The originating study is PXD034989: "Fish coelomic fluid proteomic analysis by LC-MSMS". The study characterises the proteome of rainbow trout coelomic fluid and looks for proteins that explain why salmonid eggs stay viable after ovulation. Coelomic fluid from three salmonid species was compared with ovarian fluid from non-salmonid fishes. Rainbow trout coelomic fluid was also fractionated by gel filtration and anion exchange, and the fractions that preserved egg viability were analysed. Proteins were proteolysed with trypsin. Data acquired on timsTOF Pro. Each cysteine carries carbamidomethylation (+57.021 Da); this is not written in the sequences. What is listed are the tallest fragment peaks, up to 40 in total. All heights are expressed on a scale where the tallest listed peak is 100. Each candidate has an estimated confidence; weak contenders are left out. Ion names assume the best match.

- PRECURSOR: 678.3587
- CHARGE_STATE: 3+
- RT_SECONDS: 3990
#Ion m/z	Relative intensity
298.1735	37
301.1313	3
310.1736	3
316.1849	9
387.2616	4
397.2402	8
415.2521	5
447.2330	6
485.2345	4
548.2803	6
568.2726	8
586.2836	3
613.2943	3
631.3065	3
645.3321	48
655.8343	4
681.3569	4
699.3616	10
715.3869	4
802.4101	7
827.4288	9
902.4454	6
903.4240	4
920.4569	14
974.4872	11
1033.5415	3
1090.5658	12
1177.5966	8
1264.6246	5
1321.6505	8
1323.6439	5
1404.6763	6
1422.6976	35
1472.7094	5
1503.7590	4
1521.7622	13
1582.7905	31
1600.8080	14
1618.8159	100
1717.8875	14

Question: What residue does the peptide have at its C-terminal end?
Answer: Lysine [K].

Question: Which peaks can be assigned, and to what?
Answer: 310.1736 (y(2) +YK); 447.2330 (y(3) +H); 548.2803 (y(4) +T); 645.3321 (y(5) +P); 920.4569 (y(7) +QF); 1033.5415 (y(8) +L); 1090.5658 (y(9) +G); 1177.5966 (y(10) +S); 1264.6246 (y(11) +S); 1321.6505 (y(12) +G); 1422.6976 (y(13) +T); 1521.7622 (y(14) +V); 1618.8159 (y(15) +P); 1717.8875 (y(16) +V); 316.1849 (b(3) +TTL); 415.2521 (b(4) +V); 902.4454 (y(7)-H2O); 903.4240 (y(7)-NH3); 1404.6763 (y(13)-H2O); 1503.7590 (y(14)-H2O); 1600.8080 (y(15)-H2O); 298.1735 (b(3)-H2O); 397.2402 (b(4)-H2O); 387.2616 (a(4))

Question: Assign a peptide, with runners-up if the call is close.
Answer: {"TTLVPVTGSSGLQFPTHYK": 0.99}

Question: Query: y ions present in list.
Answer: y2, y3, y4, y5, y7, y8, y9, y10, y11, y12, y13, y14, y15 and y16.

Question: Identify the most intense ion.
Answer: mz=1618.8159; ion=y(15); description=the last 15 residues (PVTGSSGLQFPTHYK), charge 1+